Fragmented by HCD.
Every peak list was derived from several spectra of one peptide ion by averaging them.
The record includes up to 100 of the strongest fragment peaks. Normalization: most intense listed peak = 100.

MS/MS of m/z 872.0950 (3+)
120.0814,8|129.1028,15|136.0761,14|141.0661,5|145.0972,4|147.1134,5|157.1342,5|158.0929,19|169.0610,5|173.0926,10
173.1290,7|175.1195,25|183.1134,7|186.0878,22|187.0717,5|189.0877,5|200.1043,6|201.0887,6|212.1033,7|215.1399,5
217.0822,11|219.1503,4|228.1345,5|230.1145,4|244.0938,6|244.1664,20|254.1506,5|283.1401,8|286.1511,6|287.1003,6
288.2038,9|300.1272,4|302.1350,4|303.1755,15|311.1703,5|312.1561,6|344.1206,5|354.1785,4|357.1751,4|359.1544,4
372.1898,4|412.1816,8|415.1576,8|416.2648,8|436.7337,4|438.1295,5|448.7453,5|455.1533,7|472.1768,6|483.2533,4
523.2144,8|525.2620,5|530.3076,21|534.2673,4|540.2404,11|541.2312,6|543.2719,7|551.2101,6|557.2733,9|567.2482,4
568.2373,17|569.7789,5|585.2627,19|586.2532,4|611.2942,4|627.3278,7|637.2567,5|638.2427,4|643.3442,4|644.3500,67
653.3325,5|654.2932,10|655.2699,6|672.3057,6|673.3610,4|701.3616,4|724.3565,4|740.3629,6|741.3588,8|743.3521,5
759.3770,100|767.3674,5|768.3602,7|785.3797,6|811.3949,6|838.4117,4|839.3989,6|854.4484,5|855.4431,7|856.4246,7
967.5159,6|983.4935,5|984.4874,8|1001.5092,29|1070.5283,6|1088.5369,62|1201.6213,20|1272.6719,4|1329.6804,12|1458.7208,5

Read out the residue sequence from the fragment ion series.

The neutral mass of the precursor (m/z 872.0950, 3+) is 2613.263 Da.

Start at 19.018 (water plus a proton) and follow the y series from the C-terminus:
y1 175.1195: +156.1017 = R
y2 303.1755: +128.0560 = Q
y3 416.2648: +113.0893 = L/I
y4 530.3076: +114.0428 = N
y5 644.3500: +114.0424 = N
y6 759.3770: +115.0270 = a mass that would fit D
y8 1001.5092: +242.1322 = maybe E + L/I, or K + N; order not shown
y9 1088.5369: +87.0277 = S
y10 1201.6213: +113.0844 = L/I
y11 1272.6719: +71.0506 = A
y12 1329.6804: +57.0085 = G
y13 1458.7208: +129.0404 = E
Mass difference, last y ion to MH+: 1155.55 = residues left unassigned

b series, read from the N-terminus, starting from a proton (1.007):
b2 186.0878: +185.0805 = maybe A + N, or G + Q; order not shown
b3 300.1272: +114.0394 = N
b4 415.1576: +115.0304 = D
b5 472.1768: +57.0192 = G
b6 585.2627: +113.0859 = L/I
b7 672.3057: +87.0430 = S
b8 785.3797: +113.0740 = L/I
b9 856.4246: +71.0449 = A
b10 984.4874: +128.0628 = Q

From b 984.4874, y 1458.7208 and the neutral mass: 172.07 = maybe A + T; order not shown

Partial sequence: [185.0805]NDGLSLAQ[172.07]EGALS[242.1322][115.0270]NNLQR. L is written for L/I.

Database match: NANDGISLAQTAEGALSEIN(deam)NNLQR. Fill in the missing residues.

185.0805 = NA (calculated 185.080)
172.07 = TA (calculated 172.085)
242.1322 = EI (calculated 242.127)
115.0270 = N(deam) (calculated 115.027)
Peptide mass: 2613.263 Da (calculated).

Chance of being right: 0.98
Fragment ions: [(175.1195, "y1"), (303.1755, "y2"), (416.2648, "y3"), (530.3076, "y4"), (644.3500, "y5"), (759.3770, "y6"), (436.7337, "y7^2"), (1001.5092, "y8"), (1088.5369, "y9"), (1201.6213, "y10"), (1272.6719, "y11"), (1329.6804, "y12"), (1458.7208, "y13"), (186.0878, "b2"), (300.1272, "b3"), (415.1576, "b4"), (472.1768, "b5"), (585.2627, "b6"), (672.3057, "b7"), (785.3797, "b8"), (856.4246, "b9"), (984.4874, "b10"), (286.1511, "y2-NH3"), (627.3278, "y5-NH3"), (855.4431, "y7-NH3"), (983.4935, "y8-H2O"), (1070.5283, "y9-H2O"), (169.0610, "b2-NH3"), (455.1533, "b5-NH3"), (567.2482, "b6-H2O"), (568.2373, "b6-NH3"), (654.2932, "b7-H2O"), (655.2699, "b7-NH3"), (767.3674, "b8-H2O"), (768.3602, "b8-NH3"), (838.4117, "b9-H2O"), (839.3989, "b9-NH3"), (158.0929, "a2"), (557.2733, "a6"), (145.0972, "internal TA-CO"), (173.0926, "internal TA"), (187.0717, "internal EG"), (189.0877, "internal SE-CO"), (200.1043, "internal AQ"), (201.0887, "internal AE"), (212.1033, "internal QT-H2O"), (217.0822, "internal SE"), (228.1345, "internal NL"), (230.1145, "internal QT"), (287.1003, "internal NDG"), (302.1350, "internal TAE"), (344.1206, "internal N(deam)NN"), (359.1544, "internal TAEG"), (372.1898, "internal AQTA")]